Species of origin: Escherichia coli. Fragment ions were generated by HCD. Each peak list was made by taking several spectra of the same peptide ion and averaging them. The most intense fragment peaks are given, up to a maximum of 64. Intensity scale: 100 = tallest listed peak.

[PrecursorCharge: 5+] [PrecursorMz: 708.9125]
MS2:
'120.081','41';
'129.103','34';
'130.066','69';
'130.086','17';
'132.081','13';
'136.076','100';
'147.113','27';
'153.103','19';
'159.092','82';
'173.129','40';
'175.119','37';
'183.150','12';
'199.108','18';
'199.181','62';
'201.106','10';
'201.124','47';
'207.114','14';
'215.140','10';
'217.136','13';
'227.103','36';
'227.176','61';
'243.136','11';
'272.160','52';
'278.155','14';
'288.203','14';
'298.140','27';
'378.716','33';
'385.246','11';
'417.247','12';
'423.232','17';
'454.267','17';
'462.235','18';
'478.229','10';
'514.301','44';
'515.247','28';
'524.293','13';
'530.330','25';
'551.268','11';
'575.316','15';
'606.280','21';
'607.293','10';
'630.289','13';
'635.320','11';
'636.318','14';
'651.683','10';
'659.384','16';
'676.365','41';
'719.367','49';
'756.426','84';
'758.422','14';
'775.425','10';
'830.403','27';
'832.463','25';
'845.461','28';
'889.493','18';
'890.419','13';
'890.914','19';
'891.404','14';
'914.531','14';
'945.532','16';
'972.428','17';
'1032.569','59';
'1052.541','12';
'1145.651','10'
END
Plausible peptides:
1. PMNMHSFTWSPYLN[+0.9840]HEWDEEYPNKVEMK: unlikely
2. PMN[+0.9840]MHSFTWSPYLNHEWDEEYPNKVEMK: unlikely
Peak identities for the first candidate: y1 +K (147.113); y2 +M (278.155); y7 (845.461); y7++ (423.232); y1-H2O (129.103); y1-NH3 (130.086); a2 (201.106); F immonium (120.081); Y immonium (136.076); W immonium (159.092)